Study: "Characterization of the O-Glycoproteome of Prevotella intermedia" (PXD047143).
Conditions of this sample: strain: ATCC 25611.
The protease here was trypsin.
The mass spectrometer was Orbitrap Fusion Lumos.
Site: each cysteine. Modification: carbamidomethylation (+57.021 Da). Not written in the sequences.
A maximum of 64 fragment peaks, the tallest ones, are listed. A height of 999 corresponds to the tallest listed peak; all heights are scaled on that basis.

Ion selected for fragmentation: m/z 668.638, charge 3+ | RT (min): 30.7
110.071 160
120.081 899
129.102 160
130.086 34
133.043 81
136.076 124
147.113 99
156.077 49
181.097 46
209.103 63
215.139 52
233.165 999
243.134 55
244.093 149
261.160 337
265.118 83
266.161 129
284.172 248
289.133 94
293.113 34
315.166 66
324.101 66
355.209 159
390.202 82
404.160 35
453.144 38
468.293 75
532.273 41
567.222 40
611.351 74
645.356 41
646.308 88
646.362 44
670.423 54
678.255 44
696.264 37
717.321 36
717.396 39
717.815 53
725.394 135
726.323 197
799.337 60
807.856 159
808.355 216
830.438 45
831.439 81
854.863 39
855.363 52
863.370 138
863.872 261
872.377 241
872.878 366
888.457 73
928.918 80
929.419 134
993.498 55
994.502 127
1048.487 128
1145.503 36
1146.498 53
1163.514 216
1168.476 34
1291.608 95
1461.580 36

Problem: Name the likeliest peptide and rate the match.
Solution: {"FLEYCKDCYNE[Methyl]LAHK": "90%"}

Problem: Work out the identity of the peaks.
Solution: 110.071 (imm. H); 120.081 (imm. F); 129.102 (y1-H2O); 130.086 (y1-NH3); 133.043 (imm. C(cam)); 136.076 (imm. Y); 147.113 (y1); 209.103 (int AH); 215.139 (int LE-CO); 233.165 (a2); 243.134 (int LE); 261.160 (b2); 265.118 (int EY-CO); 266.161 (y2-H2O); 284.172 (y2); 289.133 (int CK); 293.113 (int EY); 324.101 (int YC); 355.209 (y3); 390.202 (b3); 404.160 (int CKD); 453.144 (int EYC); 468.293 (y4); 567.222 (int YCKD); 611.351 (y5); 646.308 (y10^2); 717.321 (y11-H2O^2); 717.815 (y11-NH3^2); 725.394 (y6); 726.323 (y11^2); 799.337 (y12-NH3^2); 807.856 (y12^2); 808.355 (y12^2 13C); 863.370 (y13-H2O^2); 863.872 (y13-H2O^2 13C); 872.377 (y13^2); 872.878 (y13^2 13C); 888.457 (y7); 928.918 (y14^2); 929.419 (y14^2 13C); 1048.487 (y8); 1145.503 (y9-H2O); 1146.498 (y9-NH3); 1163.514 (y9); 1291.608 (y10)

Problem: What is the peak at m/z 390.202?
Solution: m/z 390.202 corresponds to b3, i.e. the first 3 residues (FLE), charge 1+.